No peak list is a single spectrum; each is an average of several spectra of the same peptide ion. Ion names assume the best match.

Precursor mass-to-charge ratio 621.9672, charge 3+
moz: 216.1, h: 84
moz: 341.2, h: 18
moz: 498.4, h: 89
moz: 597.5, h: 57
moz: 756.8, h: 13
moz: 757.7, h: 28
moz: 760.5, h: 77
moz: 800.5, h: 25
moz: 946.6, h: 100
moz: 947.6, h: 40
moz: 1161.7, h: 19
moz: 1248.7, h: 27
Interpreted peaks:
498.4: y4
597.5: y5 +V
760.5: y6 +Y
946.6: y8 +GE
1161.7: y10 +NT
1248.7: y11 +S
947.6: y8 isotope
Peptide: WEQTASNTGEYVHLTK
Certainty: probable, 90%
Modifications: none; Molecular formula: C82H122N22O28; Calculated mass: 1862.8799 Da; Explained intensity: 71%; Cleavages seen: 6 of 15; Residues the ladder does not order: W1-A5, N7-T8, G9-E10, H13-K16

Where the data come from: The biological material was derived from Zea mays. The fragments were produced by HCD. MS2 resolution: low (0.5 m/z tolerance).